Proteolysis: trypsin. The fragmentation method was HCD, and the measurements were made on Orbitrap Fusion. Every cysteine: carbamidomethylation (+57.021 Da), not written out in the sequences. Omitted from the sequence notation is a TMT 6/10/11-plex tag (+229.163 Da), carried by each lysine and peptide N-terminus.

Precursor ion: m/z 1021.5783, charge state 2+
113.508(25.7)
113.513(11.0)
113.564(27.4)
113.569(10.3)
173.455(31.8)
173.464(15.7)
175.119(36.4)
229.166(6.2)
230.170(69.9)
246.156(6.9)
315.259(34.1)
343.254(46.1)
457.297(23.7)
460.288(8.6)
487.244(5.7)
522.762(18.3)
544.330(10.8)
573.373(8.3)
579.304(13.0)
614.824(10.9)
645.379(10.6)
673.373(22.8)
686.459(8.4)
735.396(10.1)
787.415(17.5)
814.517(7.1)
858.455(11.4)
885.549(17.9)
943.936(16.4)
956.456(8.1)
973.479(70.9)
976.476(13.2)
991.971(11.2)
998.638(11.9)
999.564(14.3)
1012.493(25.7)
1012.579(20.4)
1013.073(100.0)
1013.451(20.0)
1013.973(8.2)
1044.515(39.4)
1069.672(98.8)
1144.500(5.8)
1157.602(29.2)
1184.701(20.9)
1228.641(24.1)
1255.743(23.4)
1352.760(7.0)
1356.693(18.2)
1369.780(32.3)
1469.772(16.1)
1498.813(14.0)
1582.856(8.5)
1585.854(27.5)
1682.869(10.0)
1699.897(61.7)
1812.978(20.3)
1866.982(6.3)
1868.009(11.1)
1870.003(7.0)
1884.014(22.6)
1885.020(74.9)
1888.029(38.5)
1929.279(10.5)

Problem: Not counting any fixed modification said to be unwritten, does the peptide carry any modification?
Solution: No.

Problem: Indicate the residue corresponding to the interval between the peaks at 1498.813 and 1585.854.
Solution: gap=87.041; residue=serine (S); residue mass=87.032

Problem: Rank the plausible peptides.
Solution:
- INSENADALAQLLTLAR - 99%

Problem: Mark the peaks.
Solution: y1 = 175.12, y2 = 246.16, y4 = 460.29, y5 = 573.37, y6 = 686.46, y7 = 814.52, y8 = 885.55, y9 = 998.64, y10 = 1069.67, y11 = 1184.70, y12 = 1255.74, y13 = 1369.78, y14 = 1498.81, y15 = 1585.85, y16 = 1699.90, b1 = 343.25, b2 = 457.30, b3 = 544.33, b4 = 673.37, b5 = 787.42, b6 = 858.46, b7 = 973.48, b8 = 1044.52, b9 = 1157.60, b10 = 1228.64, b11 = 1356.69, b12 = 1469.77, b13 = 1582.86, y13-NH3 = 1352.76, y16-NH3 = 1682.87, b7-NH3 = 956.46, a1 = 315.26, a4 = 645.38, precursor-H2O²⁺ = 1012.58, cleaved tag = 230.17

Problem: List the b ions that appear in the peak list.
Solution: b1, b2, b3, b4, b5, b6, b7, b8, b9, b10, b11, b12 and b13.